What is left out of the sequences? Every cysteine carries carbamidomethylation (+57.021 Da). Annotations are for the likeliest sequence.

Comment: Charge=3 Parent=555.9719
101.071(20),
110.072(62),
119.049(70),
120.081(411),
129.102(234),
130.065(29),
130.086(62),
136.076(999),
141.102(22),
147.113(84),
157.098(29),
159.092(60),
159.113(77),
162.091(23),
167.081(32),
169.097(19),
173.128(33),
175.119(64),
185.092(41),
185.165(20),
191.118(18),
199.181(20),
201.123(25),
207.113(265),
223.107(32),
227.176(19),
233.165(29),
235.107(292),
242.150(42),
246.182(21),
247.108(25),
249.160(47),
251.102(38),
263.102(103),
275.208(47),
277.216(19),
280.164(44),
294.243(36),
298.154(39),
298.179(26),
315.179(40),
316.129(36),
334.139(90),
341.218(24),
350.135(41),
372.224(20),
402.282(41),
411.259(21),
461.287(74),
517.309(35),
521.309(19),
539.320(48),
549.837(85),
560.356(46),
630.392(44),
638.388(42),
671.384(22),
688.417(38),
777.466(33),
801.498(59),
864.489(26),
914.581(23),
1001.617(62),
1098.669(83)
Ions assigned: y1 +K at 147.113; y2 +K at 275.208; y3 +W at 461.287; y4 +V at 560.356; y5 +Q at 688.417; y6 +L at 801.498; y7 +L at 914.581; y8 +S at 1001.617; y9 +P at 1098.669; y9 2+ at 549.837; b2 +YA at 235.107; b3 +D at 350.135; y1-H2O at 129.102; y1-NH3 at 130.086; y5-NH3 at 671.384; a2 at 207.113; AP-CO internal at 141.102; PS-CO internal at 157.098; PS-H2O internal at 167.081; AP internal at 169.097; SL-CO internal at 173.128; PS internal at 185.092; LL-CO internal at 199.181; SL internal at 201.123; LL internal at 227.176; LQ internal at 242.150; DF internal at 263.102; WK internal at 315.179; ADF internal at 334.139; LQV internal at 341.218; PSLL internal at 411.259; PSLLQ internal at 539.320; PSLLQV internal at 638.388; immonium Q at 101.071; immonium F at 120.081; immonium Y at 136.076; immonium W at 159.092
Best match: YADFAPSLLQVWKK (99%)
Modifications: none
Theoretical neutral mass: 1664.8926 Da
Error: +0.7 ppm
Intensity explained: 79%
Protein's organism: Homo sapiens
Measured neutral mass: 1664.894 Da
Stretches of unproven order: Y1-A2, F4-A5

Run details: Origin (species): Homo sapiens. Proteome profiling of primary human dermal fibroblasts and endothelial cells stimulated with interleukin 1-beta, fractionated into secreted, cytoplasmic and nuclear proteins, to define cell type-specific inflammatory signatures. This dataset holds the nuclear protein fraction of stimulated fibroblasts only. Experimental condition: material: fibroblast cells; treatment: interleukin 1-beta; extract: nuclear protein fraction; method: data-dependent LC-MS/MS, Q Exactive, label-free. Cleavage enzyme: trypsin. Which fragmentation method? HCD.